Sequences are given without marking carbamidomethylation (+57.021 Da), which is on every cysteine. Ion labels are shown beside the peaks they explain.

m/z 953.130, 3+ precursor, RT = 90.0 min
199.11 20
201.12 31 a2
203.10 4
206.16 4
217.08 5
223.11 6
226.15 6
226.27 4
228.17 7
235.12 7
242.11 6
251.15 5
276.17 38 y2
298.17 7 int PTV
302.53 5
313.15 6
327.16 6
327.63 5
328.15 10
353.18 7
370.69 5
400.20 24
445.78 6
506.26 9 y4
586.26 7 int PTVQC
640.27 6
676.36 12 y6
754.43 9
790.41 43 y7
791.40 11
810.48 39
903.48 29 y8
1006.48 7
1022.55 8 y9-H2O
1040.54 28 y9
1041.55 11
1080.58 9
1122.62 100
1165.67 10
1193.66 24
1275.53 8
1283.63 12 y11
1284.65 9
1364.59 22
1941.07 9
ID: EVKPTVQCICMNLQDHLNGLTETR isolated at M+1
Probability: 60%
Close rivals: EVKPTVQCICMN[+0.9840]LQDHLNGLTETR (15%); EVKPTVQ[+0.9840]CICMNLQDHLNGLTETR (10%)
Measured neutral mass: 2856.368 Da (M+1 peak)

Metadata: Sample: Homo sapiens. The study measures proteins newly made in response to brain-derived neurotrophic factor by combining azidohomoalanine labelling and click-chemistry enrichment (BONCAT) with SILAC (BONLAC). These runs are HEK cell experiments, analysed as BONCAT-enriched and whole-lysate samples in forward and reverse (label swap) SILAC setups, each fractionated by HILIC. Conditions of this sample: material: cultured cells; fraction: HILIC fraction 14. Proteins were subjected to digestion with trypsin. The fragments were produced by HCD.